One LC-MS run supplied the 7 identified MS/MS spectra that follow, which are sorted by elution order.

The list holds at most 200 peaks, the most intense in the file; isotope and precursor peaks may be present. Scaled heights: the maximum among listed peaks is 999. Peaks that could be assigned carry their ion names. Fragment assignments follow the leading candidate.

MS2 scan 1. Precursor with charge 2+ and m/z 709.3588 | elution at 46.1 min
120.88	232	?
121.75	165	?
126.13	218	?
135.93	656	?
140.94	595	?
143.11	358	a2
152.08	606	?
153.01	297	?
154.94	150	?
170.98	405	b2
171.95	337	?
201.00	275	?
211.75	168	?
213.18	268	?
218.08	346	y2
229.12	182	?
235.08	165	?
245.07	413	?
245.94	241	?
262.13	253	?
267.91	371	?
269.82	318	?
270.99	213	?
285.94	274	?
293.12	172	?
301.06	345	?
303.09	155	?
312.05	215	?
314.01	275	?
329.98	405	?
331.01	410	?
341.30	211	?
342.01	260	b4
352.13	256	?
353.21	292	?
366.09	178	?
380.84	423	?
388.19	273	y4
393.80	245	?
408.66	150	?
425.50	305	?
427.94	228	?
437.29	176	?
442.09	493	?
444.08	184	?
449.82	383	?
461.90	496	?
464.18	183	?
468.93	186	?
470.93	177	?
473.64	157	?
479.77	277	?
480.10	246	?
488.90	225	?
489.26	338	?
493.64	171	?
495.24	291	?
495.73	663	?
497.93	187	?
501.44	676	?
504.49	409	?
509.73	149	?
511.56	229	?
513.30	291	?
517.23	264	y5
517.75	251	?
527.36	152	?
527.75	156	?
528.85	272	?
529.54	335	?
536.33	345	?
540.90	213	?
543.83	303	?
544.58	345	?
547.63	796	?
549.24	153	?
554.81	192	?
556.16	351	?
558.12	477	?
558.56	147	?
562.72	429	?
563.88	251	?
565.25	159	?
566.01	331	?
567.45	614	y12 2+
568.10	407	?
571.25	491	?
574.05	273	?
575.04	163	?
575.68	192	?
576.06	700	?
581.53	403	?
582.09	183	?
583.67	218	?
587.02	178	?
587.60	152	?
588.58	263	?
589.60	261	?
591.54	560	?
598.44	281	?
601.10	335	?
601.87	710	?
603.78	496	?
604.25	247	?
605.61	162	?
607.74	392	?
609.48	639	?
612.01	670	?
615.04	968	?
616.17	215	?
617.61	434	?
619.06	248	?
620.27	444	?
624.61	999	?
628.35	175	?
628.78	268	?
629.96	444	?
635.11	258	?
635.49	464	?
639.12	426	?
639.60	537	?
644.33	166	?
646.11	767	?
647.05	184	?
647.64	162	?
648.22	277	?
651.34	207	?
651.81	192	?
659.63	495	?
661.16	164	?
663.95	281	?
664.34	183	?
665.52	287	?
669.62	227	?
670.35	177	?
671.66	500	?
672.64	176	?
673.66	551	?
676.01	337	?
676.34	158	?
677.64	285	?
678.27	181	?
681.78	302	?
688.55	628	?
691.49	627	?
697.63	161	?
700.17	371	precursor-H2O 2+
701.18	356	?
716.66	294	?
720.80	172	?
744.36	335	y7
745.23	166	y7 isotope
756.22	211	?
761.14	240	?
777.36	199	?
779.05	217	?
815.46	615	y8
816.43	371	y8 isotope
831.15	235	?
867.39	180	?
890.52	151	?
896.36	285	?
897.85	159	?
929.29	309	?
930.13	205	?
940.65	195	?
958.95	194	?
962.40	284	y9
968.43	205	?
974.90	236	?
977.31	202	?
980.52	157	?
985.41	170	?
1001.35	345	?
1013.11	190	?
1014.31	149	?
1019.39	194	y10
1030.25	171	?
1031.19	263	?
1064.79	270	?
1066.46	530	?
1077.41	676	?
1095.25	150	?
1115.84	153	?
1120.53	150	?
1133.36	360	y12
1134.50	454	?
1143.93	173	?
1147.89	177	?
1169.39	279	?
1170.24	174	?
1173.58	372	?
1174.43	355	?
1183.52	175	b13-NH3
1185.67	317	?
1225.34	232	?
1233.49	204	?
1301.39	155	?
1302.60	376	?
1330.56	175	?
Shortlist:
1) VANGGGM(+15.99)AVQEAVAK, probability 0.99
PTMs: oxidation on M7
Explained intensity: 9%
Residues the ladder does not order: V1-A2, V9-Q10, A12-V13, A14-K15

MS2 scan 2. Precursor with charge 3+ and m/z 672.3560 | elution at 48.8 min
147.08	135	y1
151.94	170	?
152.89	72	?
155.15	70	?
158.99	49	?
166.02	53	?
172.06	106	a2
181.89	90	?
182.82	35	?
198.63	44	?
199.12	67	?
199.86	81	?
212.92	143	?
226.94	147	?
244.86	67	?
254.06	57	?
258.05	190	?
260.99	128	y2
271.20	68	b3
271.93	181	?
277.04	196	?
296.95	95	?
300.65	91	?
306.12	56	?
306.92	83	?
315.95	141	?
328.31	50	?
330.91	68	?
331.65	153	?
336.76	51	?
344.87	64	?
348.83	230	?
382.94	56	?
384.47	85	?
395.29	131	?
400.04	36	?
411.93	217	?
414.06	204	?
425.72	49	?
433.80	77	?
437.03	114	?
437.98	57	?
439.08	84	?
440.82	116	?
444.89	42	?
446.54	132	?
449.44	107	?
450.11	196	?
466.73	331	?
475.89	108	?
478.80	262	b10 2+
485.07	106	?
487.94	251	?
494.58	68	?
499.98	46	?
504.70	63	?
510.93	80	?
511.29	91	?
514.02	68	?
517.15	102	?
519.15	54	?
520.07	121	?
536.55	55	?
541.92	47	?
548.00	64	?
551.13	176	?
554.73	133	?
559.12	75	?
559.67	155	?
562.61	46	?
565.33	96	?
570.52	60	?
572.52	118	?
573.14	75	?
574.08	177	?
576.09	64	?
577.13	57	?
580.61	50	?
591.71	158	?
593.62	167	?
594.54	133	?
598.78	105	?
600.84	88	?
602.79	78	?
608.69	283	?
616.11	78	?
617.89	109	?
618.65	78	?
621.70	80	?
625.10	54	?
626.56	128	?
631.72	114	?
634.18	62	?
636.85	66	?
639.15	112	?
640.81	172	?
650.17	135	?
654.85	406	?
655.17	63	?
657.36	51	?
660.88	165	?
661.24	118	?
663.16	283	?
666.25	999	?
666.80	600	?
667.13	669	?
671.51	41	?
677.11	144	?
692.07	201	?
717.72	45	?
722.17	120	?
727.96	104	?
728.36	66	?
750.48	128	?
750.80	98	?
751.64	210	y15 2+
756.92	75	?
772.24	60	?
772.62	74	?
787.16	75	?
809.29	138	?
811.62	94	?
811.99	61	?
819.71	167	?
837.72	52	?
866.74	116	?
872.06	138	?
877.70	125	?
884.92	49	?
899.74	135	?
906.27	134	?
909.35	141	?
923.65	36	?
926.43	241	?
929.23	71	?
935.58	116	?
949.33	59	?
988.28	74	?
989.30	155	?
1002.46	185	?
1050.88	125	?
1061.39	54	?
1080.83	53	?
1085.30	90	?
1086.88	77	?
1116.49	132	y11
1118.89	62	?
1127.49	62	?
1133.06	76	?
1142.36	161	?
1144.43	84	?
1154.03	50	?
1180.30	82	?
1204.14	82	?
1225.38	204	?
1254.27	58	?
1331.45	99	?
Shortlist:
1) QAAKDAVNTGADKAKDAVNK, probability 0.90
PTMs: none
Explained intensity: 5%
Residues the ladder does not order: Q1-A3, K4-D5, A6-T9, A11-V18

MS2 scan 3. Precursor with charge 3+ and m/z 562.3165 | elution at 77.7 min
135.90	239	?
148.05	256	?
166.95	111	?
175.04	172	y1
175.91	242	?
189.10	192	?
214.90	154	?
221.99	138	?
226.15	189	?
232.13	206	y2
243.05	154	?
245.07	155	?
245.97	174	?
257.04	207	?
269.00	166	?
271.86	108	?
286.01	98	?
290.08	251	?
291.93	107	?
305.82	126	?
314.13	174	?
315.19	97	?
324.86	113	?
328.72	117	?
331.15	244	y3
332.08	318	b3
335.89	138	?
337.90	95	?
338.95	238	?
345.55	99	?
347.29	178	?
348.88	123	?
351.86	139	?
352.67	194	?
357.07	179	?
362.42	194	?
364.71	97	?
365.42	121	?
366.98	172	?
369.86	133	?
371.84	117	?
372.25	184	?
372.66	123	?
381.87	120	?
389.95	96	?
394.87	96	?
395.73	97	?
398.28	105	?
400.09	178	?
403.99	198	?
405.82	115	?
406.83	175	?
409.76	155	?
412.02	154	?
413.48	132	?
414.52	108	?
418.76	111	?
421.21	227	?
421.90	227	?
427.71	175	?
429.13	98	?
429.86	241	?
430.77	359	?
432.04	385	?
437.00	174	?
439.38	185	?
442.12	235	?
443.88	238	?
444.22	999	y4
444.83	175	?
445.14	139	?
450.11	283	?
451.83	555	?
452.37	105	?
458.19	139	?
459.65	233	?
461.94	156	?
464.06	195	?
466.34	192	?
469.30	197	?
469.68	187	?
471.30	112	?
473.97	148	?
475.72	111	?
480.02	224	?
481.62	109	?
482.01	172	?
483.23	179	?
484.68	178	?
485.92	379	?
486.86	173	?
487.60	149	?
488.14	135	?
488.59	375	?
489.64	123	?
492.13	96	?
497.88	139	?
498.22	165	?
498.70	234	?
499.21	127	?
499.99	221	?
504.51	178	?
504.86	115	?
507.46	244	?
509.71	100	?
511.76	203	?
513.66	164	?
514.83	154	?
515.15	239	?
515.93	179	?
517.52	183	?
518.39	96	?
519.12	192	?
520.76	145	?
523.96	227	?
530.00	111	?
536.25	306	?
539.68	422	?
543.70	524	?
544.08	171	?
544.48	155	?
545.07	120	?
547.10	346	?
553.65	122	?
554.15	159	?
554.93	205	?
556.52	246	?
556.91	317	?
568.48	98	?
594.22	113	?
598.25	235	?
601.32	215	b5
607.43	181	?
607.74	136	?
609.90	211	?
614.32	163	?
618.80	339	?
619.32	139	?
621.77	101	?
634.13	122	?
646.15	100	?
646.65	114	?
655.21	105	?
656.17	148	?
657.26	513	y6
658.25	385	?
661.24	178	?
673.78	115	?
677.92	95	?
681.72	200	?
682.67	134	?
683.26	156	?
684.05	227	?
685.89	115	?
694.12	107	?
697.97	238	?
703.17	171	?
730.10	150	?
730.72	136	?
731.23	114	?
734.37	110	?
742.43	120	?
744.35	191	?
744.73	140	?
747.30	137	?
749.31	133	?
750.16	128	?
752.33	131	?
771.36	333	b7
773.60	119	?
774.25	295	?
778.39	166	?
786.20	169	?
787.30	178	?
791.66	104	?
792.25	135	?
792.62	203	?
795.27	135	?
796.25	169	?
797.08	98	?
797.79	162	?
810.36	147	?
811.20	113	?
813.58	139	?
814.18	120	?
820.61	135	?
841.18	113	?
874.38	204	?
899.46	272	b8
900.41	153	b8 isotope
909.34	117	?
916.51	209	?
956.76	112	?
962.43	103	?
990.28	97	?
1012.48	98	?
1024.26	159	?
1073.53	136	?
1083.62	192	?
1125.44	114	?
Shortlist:
1) TDDLRGLKENVIVGR, probability 0.99
PTMs: none
Explained intensity: 10%
Residues the ladder does not order: T1-D3, L4-R5, G6-L7, N10-V11

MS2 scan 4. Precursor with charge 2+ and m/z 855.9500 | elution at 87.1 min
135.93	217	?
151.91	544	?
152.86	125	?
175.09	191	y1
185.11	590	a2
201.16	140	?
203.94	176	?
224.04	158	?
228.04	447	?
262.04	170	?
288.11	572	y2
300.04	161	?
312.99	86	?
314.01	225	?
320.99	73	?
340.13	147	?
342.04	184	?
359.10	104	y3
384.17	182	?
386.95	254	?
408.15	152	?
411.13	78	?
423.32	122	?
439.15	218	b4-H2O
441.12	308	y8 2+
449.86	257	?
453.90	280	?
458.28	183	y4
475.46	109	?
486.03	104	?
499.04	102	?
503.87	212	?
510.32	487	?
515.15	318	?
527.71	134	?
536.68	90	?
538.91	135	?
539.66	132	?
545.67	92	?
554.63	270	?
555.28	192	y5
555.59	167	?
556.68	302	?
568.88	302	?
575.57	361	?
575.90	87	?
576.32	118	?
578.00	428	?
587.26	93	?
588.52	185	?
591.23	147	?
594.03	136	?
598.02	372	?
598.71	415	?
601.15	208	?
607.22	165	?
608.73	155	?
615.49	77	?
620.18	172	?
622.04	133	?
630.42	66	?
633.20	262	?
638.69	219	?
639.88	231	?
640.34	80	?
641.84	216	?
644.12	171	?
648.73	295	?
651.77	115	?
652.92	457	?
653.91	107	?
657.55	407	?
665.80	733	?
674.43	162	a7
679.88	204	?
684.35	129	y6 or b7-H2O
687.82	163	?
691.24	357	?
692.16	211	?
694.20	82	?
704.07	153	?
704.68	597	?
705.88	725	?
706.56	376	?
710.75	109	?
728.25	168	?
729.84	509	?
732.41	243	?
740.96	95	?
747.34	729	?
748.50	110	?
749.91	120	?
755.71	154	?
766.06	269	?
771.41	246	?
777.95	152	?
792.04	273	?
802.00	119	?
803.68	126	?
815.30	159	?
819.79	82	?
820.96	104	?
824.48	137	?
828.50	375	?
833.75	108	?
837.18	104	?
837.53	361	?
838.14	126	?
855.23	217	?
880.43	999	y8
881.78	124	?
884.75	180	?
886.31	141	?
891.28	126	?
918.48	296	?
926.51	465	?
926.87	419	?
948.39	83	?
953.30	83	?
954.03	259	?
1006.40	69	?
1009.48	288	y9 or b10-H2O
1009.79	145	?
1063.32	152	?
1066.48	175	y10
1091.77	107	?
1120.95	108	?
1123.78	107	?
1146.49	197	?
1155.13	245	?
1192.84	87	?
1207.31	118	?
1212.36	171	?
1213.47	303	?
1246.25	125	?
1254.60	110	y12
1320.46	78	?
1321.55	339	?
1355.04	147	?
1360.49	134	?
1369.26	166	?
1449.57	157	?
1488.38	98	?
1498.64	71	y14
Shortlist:
1) LVEDSTGEPVEPVALR, probability 0.90
PTMs: none
Explained intensity: 14%
Residues the ladder does not order: L1-V2, E3-D4, S5-T6, G7-E8, P9-E11

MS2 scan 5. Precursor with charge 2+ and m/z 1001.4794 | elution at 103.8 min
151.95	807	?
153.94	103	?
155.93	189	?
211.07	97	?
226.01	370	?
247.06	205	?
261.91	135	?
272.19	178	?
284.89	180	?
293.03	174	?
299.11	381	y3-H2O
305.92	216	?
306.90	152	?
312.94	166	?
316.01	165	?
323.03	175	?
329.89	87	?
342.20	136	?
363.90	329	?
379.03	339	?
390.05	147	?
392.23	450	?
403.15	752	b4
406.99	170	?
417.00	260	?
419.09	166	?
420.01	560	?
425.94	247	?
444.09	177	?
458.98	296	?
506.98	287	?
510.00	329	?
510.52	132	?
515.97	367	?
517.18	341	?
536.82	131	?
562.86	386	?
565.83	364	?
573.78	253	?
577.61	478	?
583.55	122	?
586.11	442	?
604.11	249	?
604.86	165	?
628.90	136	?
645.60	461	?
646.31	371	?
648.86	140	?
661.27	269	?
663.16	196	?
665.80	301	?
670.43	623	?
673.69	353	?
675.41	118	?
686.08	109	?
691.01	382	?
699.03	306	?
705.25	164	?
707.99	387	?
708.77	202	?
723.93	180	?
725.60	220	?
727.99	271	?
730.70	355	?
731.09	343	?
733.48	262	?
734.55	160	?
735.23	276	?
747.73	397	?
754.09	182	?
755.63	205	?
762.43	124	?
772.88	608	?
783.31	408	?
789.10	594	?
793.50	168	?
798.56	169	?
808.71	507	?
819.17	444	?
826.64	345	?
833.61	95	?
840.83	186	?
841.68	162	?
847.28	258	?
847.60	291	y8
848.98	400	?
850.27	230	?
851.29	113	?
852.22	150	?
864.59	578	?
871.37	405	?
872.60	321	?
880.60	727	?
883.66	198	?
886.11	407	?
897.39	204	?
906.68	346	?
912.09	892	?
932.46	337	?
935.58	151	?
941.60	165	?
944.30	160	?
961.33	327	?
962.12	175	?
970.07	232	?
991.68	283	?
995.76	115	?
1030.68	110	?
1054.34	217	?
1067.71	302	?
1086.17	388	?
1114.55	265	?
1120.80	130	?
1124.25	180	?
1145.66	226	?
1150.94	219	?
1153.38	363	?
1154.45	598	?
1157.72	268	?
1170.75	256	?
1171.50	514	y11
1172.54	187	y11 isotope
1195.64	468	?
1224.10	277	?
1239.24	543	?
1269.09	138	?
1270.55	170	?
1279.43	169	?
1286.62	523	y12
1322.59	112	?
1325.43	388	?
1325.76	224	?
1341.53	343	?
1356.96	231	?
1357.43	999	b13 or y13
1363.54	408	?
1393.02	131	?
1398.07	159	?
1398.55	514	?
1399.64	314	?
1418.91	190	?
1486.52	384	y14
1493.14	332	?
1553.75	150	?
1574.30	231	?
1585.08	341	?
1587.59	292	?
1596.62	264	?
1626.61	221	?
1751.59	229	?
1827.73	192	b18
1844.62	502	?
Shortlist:
1) (-17.03)-QSGFIEADPNLSDAEKAAR, probability 0.90
PTMs: cyclisation to pyroglutamate on the N-terminus
Explained intensity: 10%
Residues the ladder does not order: Q1-F4, E6-A7, P9-L11, S12-A18

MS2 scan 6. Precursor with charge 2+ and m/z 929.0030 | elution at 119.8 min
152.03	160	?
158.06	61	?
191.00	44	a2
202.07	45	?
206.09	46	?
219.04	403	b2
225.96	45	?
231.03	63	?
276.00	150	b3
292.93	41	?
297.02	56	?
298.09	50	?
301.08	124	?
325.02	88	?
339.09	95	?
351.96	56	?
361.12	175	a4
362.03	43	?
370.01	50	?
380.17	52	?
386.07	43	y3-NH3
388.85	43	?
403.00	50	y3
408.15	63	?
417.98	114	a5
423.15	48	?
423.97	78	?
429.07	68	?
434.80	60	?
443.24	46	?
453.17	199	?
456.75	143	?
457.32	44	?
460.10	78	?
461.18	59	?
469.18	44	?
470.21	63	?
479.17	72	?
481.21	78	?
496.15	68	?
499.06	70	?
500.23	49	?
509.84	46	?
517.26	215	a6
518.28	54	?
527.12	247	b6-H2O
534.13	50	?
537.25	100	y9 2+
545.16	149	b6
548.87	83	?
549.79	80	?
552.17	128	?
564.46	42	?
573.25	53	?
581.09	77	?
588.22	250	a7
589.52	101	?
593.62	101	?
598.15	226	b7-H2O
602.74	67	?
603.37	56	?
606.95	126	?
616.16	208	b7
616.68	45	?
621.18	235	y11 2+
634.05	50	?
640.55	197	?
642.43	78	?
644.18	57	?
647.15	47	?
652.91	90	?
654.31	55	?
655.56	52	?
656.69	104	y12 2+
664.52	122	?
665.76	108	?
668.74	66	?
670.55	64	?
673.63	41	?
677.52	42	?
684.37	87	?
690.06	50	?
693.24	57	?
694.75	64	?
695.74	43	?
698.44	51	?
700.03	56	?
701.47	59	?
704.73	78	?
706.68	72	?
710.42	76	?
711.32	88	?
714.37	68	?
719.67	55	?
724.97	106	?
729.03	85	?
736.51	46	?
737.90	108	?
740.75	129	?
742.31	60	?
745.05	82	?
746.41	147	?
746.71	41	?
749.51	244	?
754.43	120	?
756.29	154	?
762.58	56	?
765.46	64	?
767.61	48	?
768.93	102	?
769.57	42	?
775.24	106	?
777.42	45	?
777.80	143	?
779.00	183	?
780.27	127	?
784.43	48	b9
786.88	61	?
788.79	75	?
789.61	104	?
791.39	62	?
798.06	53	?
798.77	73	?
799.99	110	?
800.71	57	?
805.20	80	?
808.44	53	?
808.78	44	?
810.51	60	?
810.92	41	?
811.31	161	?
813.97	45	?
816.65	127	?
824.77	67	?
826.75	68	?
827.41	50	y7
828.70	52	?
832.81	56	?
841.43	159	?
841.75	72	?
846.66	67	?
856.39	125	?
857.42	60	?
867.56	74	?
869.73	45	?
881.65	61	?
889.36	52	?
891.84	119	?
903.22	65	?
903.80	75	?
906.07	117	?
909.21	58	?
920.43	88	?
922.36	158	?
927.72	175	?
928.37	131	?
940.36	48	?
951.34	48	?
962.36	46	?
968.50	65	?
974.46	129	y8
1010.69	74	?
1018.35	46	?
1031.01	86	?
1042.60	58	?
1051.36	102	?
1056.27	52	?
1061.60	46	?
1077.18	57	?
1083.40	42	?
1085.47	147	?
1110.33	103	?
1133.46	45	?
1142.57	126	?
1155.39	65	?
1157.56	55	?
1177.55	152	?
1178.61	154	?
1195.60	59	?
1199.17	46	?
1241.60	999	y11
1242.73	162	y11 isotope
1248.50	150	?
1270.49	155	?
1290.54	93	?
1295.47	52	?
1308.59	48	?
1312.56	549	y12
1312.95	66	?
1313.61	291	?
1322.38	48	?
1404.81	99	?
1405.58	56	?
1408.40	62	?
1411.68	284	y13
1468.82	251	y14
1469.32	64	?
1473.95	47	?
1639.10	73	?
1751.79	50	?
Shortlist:
1) M(+15.99)AGLGVAPAVM(+15.99)TPLLEVR, probability 0.99
PTMs: oxidation on M1 and oxidation on M11
Explained intensity: 27%
Residues the ladder does not order: M1-A2, P8-A9, T12-L15, E16-R18

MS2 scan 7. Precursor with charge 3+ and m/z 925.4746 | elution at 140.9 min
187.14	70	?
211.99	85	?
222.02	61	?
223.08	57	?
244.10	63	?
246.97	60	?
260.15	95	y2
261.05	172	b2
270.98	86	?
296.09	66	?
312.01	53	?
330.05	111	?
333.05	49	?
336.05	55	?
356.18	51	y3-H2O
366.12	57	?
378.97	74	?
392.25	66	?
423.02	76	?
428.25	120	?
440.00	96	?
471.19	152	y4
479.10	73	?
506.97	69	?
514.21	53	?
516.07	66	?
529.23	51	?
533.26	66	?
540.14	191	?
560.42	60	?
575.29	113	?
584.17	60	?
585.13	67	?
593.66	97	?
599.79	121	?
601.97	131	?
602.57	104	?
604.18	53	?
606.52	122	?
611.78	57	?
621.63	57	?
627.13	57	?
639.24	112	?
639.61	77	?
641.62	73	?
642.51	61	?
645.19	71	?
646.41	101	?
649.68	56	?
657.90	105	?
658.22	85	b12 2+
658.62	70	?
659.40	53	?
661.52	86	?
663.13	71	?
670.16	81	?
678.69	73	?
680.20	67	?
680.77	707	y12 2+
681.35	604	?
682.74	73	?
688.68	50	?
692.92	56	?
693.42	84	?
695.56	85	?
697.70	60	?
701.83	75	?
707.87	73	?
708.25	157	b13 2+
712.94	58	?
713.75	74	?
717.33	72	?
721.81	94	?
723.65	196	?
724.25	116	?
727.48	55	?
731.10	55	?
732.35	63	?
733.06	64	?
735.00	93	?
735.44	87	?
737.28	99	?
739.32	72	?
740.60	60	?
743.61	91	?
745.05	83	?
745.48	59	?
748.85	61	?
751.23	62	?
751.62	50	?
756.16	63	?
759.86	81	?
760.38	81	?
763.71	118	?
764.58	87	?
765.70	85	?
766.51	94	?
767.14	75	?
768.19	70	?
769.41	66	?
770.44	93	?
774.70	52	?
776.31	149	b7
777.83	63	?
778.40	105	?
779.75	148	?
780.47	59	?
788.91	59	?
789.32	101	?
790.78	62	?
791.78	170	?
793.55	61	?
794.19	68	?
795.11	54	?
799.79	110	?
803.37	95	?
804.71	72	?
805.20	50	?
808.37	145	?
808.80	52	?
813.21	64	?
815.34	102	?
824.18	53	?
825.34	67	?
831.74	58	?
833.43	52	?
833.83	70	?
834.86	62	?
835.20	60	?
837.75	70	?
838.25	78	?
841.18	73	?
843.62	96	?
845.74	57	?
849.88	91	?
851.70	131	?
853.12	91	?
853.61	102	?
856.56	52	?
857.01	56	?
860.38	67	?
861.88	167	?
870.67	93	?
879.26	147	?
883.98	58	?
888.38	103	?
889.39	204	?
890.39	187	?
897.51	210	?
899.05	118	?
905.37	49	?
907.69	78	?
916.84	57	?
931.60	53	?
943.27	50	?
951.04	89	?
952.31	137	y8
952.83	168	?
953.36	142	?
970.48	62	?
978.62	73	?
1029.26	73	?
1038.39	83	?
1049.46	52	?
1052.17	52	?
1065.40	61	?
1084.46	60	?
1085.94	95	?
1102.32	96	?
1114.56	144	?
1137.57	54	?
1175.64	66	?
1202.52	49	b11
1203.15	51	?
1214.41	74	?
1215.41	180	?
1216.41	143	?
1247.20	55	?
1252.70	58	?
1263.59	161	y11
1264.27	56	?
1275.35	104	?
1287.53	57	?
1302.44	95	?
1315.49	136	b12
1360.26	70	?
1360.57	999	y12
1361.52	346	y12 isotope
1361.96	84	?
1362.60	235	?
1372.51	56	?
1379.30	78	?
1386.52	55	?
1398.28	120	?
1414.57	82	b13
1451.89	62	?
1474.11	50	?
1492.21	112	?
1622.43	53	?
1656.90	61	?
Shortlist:
1) LM(+15.99)EGLSEPTNNLVPPTLFGYNPNLK, probability 0.90
PTMs: oxidation on M2
Explained intensity: 18%
Residues the ladder does not order: L1-M2, E3-E7, P8-N11, P15-L17, F18-N21, P22-N23, L24-K25

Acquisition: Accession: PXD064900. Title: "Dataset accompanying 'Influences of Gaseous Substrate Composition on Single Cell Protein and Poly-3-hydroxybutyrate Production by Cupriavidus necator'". Derived from Cupriavidus necator H16. Recorded for this sample: strain: H16 (ATCC 17699); material: cell pellet; medium: defined minimal medium DSM 55 modified. Digestion of the proteins employed trypsin. Analysis was carried out on Orbitrap Fusion Lumos. The fragment scans are low resolution (about ±0.5 m/z).